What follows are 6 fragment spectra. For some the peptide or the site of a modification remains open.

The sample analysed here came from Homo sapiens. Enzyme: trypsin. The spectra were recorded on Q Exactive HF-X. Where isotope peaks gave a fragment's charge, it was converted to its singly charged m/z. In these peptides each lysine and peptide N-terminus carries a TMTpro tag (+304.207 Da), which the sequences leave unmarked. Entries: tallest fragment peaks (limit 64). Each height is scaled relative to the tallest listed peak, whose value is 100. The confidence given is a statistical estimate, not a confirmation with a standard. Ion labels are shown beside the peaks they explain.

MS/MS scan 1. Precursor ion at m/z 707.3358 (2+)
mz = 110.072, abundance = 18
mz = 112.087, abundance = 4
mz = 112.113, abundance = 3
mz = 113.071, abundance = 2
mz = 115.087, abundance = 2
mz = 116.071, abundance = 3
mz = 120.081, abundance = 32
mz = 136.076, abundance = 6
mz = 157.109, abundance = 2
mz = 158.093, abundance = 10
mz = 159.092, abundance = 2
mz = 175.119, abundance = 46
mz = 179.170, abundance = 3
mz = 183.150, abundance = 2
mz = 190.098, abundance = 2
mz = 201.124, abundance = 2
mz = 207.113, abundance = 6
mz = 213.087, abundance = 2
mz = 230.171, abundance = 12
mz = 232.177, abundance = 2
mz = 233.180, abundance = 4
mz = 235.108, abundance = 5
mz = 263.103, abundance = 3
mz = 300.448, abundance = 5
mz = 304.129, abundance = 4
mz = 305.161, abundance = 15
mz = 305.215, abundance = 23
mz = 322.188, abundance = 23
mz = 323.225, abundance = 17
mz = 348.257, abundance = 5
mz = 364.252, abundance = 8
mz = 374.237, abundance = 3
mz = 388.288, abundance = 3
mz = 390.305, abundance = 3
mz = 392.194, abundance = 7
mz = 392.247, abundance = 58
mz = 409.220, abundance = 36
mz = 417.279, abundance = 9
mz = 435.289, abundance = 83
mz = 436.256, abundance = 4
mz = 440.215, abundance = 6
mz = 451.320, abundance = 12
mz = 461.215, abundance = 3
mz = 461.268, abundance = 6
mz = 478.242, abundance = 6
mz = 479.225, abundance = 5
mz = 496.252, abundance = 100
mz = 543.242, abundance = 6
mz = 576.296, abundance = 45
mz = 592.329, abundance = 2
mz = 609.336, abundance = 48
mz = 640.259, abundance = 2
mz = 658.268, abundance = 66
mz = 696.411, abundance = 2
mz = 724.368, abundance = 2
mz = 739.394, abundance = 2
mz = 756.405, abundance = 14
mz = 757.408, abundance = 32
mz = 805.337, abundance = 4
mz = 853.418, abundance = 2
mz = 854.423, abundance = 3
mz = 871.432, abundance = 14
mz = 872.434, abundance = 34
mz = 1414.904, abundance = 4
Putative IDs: unassigned

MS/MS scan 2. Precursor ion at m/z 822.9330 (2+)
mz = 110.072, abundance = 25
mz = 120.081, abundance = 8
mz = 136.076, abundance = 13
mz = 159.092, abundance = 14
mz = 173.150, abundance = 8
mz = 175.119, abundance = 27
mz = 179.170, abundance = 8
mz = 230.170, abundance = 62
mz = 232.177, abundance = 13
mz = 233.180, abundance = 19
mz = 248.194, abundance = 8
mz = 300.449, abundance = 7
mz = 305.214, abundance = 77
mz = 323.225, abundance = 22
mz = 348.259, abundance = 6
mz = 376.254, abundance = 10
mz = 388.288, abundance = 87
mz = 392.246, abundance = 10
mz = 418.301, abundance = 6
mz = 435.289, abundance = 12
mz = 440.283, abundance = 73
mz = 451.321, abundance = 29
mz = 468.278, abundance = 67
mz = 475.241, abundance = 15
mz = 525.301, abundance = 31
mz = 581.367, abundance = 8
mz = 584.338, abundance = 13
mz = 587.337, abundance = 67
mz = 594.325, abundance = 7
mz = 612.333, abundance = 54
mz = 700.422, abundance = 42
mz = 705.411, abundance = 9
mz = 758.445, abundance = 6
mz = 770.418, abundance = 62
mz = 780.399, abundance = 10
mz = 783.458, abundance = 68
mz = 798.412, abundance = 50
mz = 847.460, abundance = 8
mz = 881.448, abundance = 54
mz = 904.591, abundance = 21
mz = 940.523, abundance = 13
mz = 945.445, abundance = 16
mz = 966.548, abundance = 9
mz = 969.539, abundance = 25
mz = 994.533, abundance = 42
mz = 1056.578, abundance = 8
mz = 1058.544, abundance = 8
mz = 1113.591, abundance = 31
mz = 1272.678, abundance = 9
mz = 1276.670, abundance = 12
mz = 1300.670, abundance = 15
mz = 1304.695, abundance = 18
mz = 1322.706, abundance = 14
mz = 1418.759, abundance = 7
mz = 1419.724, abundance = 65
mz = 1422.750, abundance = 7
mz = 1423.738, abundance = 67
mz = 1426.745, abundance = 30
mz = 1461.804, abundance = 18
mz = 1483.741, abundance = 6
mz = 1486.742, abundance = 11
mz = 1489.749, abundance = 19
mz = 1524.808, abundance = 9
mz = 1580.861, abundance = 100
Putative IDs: no reliable match

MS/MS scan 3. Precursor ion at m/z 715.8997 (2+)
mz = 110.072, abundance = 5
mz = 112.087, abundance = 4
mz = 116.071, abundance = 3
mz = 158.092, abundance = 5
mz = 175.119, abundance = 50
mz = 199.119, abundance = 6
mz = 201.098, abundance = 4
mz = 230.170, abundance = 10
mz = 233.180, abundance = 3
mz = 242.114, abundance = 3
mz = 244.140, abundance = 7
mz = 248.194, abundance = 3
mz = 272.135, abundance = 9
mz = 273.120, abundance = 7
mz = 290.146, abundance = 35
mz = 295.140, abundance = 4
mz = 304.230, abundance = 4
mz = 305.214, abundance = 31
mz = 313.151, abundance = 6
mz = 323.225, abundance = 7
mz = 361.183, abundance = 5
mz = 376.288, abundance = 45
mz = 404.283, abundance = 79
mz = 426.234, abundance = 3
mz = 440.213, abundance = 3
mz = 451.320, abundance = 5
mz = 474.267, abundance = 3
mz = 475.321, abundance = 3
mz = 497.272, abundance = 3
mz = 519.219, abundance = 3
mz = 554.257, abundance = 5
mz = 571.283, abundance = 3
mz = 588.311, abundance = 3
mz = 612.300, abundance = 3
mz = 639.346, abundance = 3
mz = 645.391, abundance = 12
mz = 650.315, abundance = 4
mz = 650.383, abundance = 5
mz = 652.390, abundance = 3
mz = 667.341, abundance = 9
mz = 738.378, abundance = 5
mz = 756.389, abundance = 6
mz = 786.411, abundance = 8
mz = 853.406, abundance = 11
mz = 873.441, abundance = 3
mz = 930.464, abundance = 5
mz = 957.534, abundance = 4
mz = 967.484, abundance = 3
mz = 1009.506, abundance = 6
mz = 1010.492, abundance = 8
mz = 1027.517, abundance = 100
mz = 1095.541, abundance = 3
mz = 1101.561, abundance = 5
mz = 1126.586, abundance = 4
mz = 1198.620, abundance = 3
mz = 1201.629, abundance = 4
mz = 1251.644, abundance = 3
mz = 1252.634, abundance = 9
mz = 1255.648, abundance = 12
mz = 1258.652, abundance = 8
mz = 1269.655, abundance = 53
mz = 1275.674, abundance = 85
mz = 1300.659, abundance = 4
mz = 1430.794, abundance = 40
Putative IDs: unidentified

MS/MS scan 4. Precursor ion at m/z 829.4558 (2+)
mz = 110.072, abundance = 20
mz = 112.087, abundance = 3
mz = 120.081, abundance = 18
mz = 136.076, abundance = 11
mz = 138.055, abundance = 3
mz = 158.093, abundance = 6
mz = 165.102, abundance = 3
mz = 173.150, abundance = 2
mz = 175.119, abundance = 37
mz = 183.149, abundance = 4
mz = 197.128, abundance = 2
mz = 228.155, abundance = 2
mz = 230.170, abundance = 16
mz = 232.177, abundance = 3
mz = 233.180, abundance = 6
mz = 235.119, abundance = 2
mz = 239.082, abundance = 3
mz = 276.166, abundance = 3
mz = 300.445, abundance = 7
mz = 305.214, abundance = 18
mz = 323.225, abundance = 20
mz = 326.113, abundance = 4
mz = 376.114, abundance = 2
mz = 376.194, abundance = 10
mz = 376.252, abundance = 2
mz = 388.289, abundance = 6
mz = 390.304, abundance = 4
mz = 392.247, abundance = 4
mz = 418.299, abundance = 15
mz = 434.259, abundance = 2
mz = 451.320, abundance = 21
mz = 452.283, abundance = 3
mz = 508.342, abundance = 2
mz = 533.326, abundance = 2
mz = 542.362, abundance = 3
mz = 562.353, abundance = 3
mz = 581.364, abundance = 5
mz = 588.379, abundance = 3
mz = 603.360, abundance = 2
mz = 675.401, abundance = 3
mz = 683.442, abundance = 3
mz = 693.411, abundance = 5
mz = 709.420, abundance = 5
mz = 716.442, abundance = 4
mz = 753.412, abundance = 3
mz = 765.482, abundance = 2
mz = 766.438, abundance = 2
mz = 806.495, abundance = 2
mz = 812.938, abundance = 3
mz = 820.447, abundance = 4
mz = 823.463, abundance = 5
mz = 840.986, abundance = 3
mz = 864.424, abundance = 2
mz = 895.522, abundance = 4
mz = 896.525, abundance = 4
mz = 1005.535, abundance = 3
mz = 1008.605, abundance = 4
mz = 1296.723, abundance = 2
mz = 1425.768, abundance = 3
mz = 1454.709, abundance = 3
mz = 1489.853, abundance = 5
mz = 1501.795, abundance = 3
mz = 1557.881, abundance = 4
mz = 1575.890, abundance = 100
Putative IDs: none found

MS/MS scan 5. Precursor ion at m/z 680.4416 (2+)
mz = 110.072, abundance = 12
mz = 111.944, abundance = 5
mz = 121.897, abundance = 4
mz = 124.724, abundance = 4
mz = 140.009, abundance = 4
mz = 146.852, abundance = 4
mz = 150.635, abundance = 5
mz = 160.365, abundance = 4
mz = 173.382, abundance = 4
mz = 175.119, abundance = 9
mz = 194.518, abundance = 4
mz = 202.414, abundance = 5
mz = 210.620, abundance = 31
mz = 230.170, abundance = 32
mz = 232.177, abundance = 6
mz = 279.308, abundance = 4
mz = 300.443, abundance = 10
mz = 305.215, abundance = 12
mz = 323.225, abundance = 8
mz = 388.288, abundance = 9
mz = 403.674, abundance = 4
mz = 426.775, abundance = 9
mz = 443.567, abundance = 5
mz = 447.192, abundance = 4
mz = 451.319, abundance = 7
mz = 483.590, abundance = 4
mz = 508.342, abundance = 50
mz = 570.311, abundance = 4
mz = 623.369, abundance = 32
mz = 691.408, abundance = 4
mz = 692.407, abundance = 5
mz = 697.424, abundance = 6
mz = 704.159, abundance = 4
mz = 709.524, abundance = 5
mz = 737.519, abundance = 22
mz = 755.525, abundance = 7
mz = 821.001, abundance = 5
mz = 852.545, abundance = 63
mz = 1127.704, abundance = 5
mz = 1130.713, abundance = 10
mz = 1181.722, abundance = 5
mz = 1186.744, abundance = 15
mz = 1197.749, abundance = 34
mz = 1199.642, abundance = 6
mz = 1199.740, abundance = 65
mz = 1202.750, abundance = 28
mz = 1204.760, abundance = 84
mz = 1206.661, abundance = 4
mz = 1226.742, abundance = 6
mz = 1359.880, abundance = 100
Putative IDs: unidentified

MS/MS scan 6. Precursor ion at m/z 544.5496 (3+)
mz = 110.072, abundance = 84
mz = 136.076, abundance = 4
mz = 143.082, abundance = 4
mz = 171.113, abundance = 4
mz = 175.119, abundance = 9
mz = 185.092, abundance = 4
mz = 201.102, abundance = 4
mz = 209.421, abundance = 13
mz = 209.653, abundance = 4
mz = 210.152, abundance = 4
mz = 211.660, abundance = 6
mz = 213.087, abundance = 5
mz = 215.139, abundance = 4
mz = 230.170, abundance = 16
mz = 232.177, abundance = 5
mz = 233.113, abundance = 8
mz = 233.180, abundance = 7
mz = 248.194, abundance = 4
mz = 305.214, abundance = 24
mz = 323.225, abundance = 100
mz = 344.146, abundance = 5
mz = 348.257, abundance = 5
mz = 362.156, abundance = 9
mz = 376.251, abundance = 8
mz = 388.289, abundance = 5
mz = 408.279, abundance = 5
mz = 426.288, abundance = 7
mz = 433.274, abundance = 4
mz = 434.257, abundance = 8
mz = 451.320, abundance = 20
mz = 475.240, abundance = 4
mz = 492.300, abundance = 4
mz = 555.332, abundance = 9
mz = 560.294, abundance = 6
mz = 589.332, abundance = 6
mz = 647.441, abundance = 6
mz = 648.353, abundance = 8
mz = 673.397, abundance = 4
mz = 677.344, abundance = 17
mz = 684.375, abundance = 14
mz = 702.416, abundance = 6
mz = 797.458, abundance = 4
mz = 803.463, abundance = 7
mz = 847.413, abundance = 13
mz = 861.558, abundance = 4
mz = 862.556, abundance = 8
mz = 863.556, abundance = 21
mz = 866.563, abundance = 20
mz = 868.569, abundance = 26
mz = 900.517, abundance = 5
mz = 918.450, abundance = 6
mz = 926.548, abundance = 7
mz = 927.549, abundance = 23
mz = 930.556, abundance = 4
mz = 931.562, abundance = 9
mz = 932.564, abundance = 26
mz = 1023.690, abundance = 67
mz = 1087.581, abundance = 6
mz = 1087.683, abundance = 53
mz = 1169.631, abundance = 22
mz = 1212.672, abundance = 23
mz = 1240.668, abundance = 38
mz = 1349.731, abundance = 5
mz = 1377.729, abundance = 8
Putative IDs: unassigned